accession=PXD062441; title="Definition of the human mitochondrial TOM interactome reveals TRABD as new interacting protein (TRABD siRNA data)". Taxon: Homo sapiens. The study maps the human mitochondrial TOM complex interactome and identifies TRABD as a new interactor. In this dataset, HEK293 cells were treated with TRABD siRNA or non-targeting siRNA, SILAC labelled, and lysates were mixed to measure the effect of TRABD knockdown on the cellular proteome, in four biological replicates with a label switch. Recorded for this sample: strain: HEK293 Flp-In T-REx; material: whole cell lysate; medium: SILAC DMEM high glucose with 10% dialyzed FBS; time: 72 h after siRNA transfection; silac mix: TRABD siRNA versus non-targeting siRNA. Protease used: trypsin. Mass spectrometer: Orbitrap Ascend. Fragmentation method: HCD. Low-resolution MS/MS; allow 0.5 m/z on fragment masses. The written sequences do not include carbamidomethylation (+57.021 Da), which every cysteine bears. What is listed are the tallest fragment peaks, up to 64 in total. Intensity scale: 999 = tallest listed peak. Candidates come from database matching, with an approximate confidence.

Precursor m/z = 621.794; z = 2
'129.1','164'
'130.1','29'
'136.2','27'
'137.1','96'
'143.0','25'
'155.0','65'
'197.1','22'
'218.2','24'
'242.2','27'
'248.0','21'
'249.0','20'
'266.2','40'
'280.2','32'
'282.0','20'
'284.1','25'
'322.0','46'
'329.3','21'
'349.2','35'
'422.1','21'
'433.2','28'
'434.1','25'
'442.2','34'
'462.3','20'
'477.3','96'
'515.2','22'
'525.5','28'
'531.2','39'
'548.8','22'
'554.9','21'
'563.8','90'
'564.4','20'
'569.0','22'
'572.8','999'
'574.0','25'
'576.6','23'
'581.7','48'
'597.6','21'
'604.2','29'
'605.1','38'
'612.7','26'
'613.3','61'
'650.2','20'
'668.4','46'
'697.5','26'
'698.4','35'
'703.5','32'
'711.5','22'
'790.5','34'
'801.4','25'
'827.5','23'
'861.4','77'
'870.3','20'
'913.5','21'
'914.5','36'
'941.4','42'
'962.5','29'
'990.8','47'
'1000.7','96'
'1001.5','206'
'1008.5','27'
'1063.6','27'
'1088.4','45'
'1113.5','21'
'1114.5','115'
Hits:
- QYGDHLEASSK(+8) - 0.99
Modified residues: a heavy SILAC label on K11
Elemental formula: C46[13C]6H79N13[15N]2O20
Theoretical neutral mass: 1241.5768 Da
Intensity explained: 19%
Cleavages seen: 5 of 10
Order not fixed by the main ion series: Y2-G3, D4-A8
Assigned peaks:
| m/z | ion |
|---|---|
| 136.2 | immonium Y |
| 137.1 | y1-H2O |
| 155.0 | y1 |
| 242.2 | y2 |
| 329.3 | y3 |
| 349.2 | b3 |
| 914.5 | b8 |
| 1001.5 | b9 |
| 1088.4 | b10 |
| 1114.5 | y10 |